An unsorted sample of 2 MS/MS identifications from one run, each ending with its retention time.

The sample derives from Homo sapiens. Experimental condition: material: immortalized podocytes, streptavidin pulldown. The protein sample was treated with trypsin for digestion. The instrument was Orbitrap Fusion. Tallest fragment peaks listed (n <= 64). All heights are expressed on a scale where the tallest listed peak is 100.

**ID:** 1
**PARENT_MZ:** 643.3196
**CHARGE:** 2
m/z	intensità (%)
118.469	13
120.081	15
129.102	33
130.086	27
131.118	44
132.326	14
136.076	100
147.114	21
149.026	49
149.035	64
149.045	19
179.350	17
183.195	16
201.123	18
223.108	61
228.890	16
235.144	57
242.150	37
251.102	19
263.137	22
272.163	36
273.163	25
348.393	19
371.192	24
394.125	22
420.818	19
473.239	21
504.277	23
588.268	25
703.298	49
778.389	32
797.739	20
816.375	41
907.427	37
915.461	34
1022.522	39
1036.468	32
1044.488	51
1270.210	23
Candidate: LQEVLN[Deamidated]DYYK, 99%
Explained peaks:
y1-H2O	129.102
y1-NH3	130.086
Y immonium	136.076
y1	147.114
b2	242.150
b3	371.192
internal N[Deamidated]DY	394.125
y3	473.239
y4	588.268
y5	703.298
y6	816.375
y7	915.461
y8	1044.488
Eluted at 80.8 min

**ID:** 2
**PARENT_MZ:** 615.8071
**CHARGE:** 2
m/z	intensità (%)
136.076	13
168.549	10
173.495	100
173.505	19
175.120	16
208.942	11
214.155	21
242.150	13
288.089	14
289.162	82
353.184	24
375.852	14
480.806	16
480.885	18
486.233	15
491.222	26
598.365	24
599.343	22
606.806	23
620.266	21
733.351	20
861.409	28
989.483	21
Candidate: QIQQLESN[Deamidated]NR, 95%
Explained peaks:
y1	175.120
a2	214.155
b2	242.150
y2	289.162
b3-NH3	353.184
y8-H2O++	486.233
y4	491.222
p-H2O++	606.806
y5	620.266
y6	733.351
y7	861.409
Eluted at 46.6 min